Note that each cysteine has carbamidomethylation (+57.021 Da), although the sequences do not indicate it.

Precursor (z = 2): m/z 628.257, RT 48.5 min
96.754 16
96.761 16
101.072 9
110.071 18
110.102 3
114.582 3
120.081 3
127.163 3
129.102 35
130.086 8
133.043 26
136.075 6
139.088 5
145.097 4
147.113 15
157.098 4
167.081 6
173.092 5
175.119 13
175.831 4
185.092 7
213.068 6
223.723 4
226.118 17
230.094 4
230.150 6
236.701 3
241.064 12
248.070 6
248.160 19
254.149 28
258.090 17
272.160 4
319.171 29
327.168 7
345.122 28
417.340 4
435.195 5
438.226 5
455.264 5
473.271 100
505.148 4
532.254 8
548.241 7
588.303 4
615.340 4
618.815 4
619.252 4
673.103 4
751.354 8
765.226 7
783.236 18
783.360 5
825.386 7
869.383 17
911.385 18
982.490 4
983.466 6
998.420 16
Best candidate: CPSCYDPQTK - near certain
Modified residues: only the fixed ones
Formula: C51H78N14O19S2
Calculated mass: 1254.5009 Da
Matched intensity: 62%
Bonds covered: 8 of 9
From protein: Gamma-butyrobetaine dioxygenase (TRIADDRAFT_25346, B3RYG1)
Position in protein: 77-86
Neutral mass: 1254.499 Da
Residues the ladder does not order: P7-Q8
Fragment annotation: 101.072 is imm Q, 129.102 is y1-H2O, 130.086 is y1-NH3, 133.043 is a1, 136.075 is imm Y, 147.113 is y1, 157.098 is internal PS-CO, 167.081 is internal PS-H2O, 185.092 is internal PS, 226.118 is internal PQ, 230.094 is a2, 230.150 is y2-H2O, 248.070 is internal SC, 248.160 is y2, 258.090 is b2, 327.168 is internal PQT, 345.122 is b3, 455.264 is y4-H2O, 473.271 is y4, 505.148 is b4, 548.241 is y9 2+, 588.303 is y5, 619.252 is precursor-H2O 2+, 751.354 is y6, 765.226 is b6-H2O, 783.236 is b6, 911.385 is y7, 998.420 is y8

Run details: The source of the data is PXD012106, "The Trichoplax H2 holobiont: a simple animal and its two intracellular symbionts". Organism of origin: Trichoplax sp. H2. For digestion, trypsin was used. The instrument in this experiment was Q Exactive; ions were fragmented by HCD.